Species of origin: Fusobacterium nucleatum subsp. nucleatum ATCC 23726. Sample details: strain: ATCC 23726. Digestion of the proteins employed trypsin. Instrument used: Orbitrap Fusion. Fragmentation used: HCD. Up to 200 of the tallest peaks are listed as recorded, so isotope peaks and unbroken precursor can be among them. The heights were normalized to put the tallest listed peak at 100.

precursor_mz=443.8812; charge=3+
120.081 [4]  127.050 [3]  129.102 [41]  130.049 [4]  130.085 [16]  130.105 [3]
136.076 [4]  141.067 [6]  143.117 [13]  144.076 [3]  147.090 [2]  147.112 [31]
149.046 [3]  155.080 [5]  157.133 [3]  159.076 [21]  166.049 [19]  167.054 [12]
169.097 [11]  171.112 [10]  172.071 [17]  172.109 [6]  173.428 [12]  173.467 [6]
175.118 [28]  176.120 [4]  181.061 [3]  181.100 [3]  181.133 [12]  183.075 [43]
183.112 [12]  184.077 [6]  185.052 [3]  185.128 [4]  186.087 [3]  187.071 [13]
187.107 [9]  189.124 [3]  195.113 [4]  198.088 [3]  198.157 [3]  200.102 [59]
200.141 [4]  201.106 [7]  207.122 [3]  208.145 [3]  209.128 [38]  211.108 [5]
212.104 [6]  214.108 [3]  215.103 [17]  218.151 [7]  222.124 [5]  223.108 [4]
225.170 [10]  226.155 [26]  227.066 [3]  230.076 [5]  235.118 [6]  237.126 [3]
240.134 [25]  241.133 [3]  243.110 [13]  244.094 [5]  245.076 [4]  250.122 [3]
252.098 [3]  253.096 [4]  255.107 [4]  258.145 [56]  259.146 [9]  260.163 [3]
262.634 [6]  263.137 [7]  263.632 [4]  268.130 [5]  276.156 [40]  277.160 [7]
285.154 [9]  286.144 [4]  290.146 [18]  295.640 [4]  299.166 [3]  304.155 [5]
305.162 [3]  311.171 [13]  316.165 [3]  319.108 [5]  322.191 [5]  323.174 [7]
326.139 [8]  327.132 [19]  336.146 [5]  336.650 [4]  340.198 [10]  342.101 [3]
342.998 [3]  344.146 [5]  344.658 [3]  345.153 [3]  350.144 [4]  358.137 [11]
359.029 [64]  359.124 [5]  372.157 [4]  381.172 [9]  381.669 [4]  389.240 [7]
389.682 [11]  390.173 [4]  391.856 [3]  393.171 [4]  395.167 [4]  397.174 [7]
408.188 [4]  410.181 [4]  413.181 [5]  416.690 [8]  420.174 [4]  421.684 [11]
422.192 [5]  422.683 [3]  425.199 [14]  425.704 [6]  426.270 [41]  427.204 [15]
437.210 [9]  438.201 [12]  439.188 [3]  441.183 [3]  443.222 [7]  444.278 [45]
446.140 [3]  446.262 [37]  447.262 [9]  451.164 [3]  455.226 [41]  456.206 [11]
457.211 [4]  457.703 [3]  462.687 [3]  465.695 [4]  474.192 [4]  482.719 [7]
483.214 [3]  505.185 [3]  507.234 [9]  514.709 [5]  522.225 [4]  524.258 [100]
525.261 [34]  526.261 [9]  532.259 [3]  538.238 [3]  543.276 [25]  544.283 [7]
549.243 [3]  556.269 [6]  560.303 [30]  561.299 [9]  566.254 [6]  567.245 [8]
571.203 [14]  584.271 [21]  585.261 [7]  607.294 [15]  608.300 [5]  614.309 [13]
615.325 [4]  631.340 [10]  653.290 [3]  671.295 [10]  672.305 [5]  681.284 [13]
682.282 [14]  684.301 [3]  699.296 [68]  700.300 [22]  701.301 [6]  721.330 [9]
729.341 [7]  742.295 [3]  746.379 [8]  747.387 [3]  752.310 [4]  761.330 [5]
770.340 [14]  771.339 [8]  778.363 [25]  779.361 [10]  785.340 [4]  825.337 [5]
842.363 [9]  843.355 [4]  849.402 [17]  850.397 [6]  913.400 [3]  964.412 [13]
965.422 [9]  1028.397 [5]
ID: KPNDEDANGIEK 0.99
Bond coverage: 10 of 11
From protein: YARHG domain-containing protein (HMPREF0397_1238, D5RDF3)
Residues: 242-253
Taxon: Fusobacterium nucleatum
Order not fixed by the main ion series: K1-P2
Fragment annotation: y1-18 129.10, y1-17 130.09, y1-18+i 130.11, y1 147.11, a2 198.16, b2-18 208.15, b2-17 209.13, b2 226.16, ANG internal 243.11, y2-18 258.15, y2-18+i 259.15, y2 276.16, y2+i 277.16, NGI internal 285.15, b3-18 322.19, b3-17 323.17, PND internal 327.13, b3 340.20, DANG internal 358.14, y3 389.24, b4-18 437.21, y4 446.26, y4+i 447.26, b4 455.23, b9-17(2+) 462.69, y5-17 543.28, y5-17+i 544.28, y5 560.30, b5-18 566.25, b5-17 567.25, PNDED internal 571.20, b5 584.27, y6-17 614.31, y6 631.34, b6-18 681.28, b6 699.30, b6+i 700.30, b6+2i 701.30, y7-17 729.34, y7 746.38, y7+i 747.39, b7 770.34, b7+i 771.34
Likely also present: AQVDAGNM[Oxidation]PHDR, 3+, precursor 442.87. Ions: y1 175.12, b2 200.10, y2 290.15, y3 427.20, y4 524.26, y5 671.30, y6 785.34, y7 842.36, y8 913.40